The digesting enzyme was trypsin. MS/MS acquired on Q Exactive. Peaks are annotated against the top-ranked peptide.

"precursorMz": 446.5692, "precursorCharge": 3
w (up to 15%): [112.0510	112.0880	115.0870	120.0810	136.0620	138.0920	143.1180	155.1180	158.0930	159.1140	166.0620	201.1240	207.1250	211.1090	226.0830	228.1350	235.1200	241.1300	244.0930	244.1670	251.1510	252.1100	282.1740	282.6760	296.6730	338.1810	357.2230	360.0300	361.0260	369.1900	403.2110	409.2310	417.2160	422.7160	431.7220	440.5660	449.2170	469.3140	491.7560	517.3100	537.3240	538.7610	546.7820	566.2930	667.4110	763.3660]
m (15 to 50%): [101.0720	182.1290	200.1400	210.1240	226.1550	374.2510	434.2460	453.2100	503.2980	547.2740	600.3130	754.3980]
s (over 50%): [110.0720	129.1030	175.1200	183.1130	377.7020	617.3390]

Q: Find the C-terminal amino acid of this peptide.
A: R, that is, arginine.

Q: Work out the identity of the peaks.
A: 175.12 y1, 374.25 y3, 503.30 y4, 617.34 y5, 754.40 y6, 377.70 y6^2, 434.25 y7^2, 491.76 y8^2, 228.14 b2, 158.09 y1-NH3, 357.22 y3-NH3, 600.31 y5-NH3, 369.19 y6-NH3^2, 546.78 y9-H2O^2, 547.27 y9-NH3^2, 210.12 b2-H2O, 211.11 b2-NH3, 338.18 b3-H2O, 453.21 b4-H2O, 566.29 b5-H2O, 101.07 a1, 200.14 a2, 440.57 parent-H2O^3, 244.09 int(QD), 251.15 int(IH), 252.11 int(HN), 110.07 immonium H, 112.09 immonium R-NH3

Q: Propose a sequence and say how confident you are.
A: QVQDIHNEAKR
Confidence: secure, 99%